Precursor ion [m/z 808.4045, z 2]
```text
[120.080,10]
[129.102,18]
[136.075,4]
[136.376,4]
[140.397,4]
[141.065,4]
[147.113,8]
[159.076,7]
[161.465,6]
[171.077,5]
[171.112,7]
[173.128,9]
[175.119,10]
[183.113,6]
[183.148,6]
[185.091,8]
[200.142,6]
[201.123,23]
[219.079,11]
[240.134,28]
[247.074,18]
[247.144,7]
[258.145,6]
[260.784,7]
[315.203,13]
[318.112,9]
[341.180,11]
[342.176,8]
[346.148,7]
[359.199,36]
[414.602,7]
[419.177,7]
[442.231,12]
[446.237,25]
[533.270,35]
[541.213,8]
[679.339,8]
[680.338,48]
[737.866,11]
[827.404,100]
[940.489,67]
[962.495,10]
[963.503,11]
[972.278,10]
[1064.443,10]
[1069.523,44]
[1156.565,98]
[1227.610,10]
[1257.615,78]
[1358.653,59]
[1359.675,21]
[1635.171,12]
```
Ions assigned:
y1 +R: 175.119
y4 +SPS: 446.237
y5 +S: 533.270
y6 +F: 680.338
y7 +F: 827.404
y8 +I: 940.489
y9 +E: 1069.523
y10 +S: 1156.565
y12 +TT: 1358.653
b2 +GT: 159.076
b3 +V: 258.145
b4 +T: 359.199
b12: 1257.615
y3-NH3: 342.176
b2-H2O: 141.065
b3-H2O: 240.134
b4-H2O: 341.180
b5-H2O: 442.231
internal TV-CO: 173.128
internal TV-H2O: 183.113
internal SP: 185.091
internal TV: 201.123
internal TTSE: 419.177
imm. F: 120.080
Proposed peptides:
1. GTVTTSEIFFSSPSR	0.99
Molecular formula: C71H110N18O25
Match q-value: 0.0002
Source protein: Selenium metabolism hydrolase (ANACAC_03785, B0MJH3)
Protein positions: 256-270
Organism: Anaerostipes caccae
Measured neutral mass: 1614.794 Da
Order taken from the database: G1-T2, P13-S14

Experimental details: The study covers Anaerostipes caccae and Pseudoramibacter alactolyticus. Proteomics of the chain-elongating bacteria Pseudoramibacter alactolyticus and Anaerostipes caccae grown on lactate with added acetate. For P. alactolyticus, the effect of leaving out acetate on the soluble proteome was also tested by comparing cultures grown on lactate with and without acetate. Recorded for this sample: material: cells; time: mid-exponential phase. Protease: trypsin. Mass spectrometer: Q Exactive. Fragmentation method: HCD.